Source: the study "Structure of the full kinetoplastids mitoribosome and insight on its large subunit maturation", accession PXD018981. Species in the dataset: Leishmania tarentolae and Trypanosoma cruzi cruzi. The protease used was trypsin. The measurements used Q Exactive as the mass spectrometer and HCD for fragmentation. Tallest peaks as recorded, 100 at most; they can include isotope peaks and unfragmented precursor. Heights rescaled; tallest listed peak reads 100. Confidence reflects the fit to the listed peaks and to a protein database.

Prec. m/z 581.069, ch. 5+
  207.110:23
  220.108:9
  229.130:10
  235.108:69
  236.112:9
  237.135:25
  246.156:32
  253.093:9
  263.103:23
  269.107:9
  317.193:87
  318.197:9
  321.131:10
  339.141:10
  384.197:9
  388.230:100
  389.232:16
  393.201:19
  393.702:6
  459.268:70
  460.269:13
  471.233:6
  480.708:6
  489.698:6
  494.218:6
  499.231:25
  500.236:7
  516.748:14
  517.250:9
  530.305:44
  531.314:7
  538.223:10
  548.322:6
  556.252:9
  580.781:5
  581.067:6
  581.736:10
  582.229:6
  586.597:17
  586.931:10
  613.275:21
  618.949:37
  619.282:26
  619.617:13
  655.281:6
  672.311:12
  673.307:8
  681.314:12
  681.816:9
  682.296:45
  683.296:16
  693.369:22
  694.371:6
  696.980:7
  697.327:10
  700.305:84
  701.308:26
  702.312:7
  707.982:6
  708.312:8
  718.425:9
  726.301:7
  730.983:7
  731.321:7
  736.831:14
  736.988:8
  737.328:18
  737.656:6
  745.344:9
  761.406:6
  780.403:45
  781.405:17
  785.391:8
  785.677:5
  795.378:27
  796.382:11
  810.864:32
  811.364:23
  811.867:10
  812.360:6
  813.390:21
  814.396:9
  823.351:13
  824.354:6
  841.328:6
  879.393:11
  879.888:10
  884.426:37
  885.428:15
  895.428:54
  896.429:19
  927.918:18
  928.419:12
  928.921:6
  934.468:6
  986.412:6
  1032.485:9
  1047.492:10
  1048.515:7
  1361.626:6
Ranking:
1. DFVHGGSIAYPHMQGSGGAHDSYAAAAAR: 99%
Mods: none; Chemical formula: C125H181N39O40S; Calculated monoisotopic mass: 2900.3049 Da; Backbone bonds with an ion: 21 of 28; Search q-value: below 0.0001; Organism: Leishmania tarentolae; Observed mass: 2900.309 Da; Order taken from the database: D1-F2, V3-H4, G15-A19, A28-R29
Fragment ions: 229.130 is y2-NH3; 235.108 is a2; 236.112 is a2 iso1; 237.135 is int(VH); 246.156 is y2; 253.093 is int(HD); 263.103 is b2; 269.107 is int(HM); 317.193 is y3; 318.197 is y3 iso1; 339.141 is int(HGGS); 388.230 is y4; 389.232 is y4 iso1; 459.268 is y5; 460.269 is y5 iso1; 471.233 is a4; 494.218 is int(PHMQ); 499.231 is b4; 500.236 is b4 iso1; 516.748 is y10++; 517.250 is y10++ iso1; 530.305 is y6; 556.252 is b5; 581.067 is parent^5; 586.597 is y18+++; 586.931 is y18+++ iso1; 613.275 is b6; 618.949 is y19+++; 619.282 is y19+++ iso1; 619.617 is y19+++ iso2; 672.311 is y15-H2O++; 681.314 is y15++; 681.816 is y15++ iso1; 682.296 is b7-H2O; 683.296 is b7-H2O iso1; 693.369 is y7; 694.371 is y7 iso1; 696.980 is y21+++; 700.305 is b7; 701.308 is b7 iso1; 702.312 is b7 iso2; 707.982 is b21+++; 708.312 is b21+++ iso1; 736.831 is y16-NH3++; 736.988 is b22+++; 737.328 is b22+++ iso1; 737.656 is b22+++ iso2; 745.344 is y16++; 780.403 is y8; 781.405 is y8 iso1; 785.391 is a8; 795.378 is b8-H2O; 796.382 is b8-H2O iso1; 810.864 is y17++; 811.364 is y17++ iso1; 811.867 is y17++ iso2; 813.390 is b8; 814.396 is b8 iso1; 879.393 is y18++; 879.888 is y18++ iso1; 884.426 is b9; 885.428 is b9 iso1; 895.428 is y9; 896.429 is y9 iso1; 927.918 is y19++; 928.419 is y19++ iso1; 928.921 is y19++ iso2; 1032.485 is y10; 1047.492 is b10; 1361.626 is y15